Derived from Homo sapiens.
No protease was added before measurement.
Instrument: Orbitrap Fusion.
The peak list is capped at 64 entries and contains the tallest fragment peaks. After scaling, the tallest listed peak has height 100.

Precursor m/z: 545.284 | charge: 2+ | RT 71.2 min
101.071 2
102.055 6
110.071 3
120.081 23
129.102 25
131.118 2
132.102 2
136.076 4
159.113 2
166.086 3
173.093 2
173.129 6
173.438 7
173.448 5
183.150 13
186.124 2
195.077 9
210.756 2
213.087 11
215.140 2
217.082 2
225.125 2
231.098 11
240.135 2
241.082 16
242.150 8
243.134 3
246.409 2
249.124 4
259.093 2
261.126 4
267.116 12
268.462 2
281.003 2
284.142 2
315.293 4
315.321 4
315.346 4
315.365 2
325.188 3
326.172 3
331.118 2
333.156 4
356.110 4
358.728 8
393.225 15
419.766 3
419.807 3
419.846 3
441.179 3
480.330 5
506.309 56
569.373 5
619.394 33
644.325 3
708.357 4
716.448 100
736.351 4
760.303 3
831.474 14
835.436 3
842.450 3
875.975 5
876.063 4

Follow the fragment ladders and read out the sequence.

The neutral mass of the precursor (m/z 545.284, 2+) is 1088.553 Da.

y fragments, read from the C-terminus, starting with one water and one proton (19.018):
y1 166.086: +147.068 = F
y3 393.225: +227.139 = a gap (could be A + R, or L/I + N, or Q + V, in either order)
y4 506.309: +113.084 = L/I
y5 619.394: +113.085 = L/I
y6 716.448: +97.054 = P
y7 831.474: +115.026 = D
What remains between the final y ion and the whole peptide (MH+)? 258.09 = possibly E + E

Together the steps give [258.09 Da]DPLL[227.139 Da]F, with each open stretch written as its mass. Mass does not tell L from I, so L stands for either.

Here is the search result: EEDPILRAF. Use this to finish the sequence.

EE accounts for the 258.09 gap (calc. 258.085).
RA accounts for the 227.139 gap (calc. 227.138).
The peptide's calculated mass is 1088.550 Da.

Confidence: 99%
Annotated peaks: a1+ at 102.055; F immonium at 120.081; y1+ at 166.086; internal DP at 213.087; a2+ at 231.098; b2-H2O+ at 241.082; b2+ at 259.093; internal DPI at 326.172; b3-H2O+ at 356.110; y6++ at 358.728; y3+ at 393.225; internal PILR at 480.330; y4+ at 506.309; y5+ at 619.394; y6+ at 716.448; y7+ at 831.474; b7-H2O+ at 835.436